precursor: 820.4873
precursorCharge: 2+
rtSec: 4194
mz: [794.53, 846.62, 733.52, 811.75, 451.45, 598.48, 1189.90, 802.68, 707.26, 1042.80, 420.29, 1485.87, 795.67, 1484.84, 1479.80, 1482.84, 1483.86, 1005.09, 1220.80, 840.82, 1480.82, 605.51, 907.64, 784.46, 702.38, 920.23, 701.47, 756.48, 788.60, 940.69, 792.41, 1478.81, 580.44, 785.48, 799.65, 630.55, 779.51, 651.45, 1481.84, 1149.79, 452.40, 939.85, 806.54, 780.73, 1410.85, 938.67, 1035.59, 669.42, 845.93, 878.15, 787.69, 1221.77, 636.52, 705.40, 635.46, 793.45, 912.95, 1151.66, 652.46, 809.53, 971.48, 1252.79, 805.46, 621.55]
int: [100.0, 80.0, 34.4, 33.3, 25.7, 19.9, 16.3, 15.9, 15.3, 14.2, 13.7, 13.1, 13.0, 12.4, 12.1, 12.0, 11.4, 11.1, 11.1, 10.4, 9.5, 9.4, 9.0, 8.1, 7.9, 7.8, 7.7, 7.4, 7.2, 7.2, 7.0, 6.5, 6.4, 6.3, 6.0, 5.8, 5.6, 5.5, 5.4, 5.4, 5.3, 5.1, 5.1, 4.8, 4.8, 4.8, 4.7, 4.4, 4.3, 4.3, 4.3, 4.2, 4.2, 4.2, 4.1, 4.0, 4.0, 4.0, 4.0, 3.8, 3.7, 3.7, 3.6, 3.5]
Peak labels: 794.53 = y(4) | 846.62 = b(5) | 733.52 = b(4) | 811.75 = precursor-H2O²⁺ | 451.45 = y(1) | 598.48 = y(2) | 1189.90 = b(8) | 1042.80 = b(7) | 420.29 = b(1) | 795.67 = y(4) M+1 | 1220.80 = y(8) | 605.51 = b(3) | 907.64 = y(5) | 580.44 = y(2)-H2O | 452.40 = y(1) M+1 | 1221.77 = y(8) M+1
Interpretation: [TMTpro]-DGQQIPVFK[TMTpro] 99%
PTMs: a TMTpro tag on the N-terminus and a TMTpro tag on K9 | Chemical formula: C63[13C]14H124N14[15N]4O20 | Precursor mass error: +0.6 ppm | Intensity explained: 55% | Bond coverage: 6 of 8 | Protein's organism: Homo sapiens | Observed mass: 1638.960 Da | Order not fixed by the main ion series: G2-Q3, P6-V7

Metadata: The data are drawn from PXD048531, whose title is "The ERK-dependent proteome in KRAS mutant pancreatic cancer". Species: Homo sapiens. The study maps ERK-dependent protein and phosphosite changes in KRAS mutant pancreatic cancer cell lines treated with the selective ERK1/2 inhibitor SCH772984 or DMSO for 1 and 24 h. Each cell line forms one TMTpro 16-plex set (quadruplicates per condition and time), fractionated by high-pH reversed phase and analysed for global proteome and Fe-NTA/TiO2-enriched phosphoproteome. Sample details: material: cultured cells; health: pancreatic ductal adenocarcinoma (KRAS mutant); extract: total peptides (global proteome); multiplexed conditions: SCH772984 1 uM vs vehicle (DMSO), 1 h and 24 h; fraction: 8. Proteins were digested with trypsin. Instrument: Orbitrap Fusion Lumos, CID. Expect fragment mass errors of up to 0.5 m/z.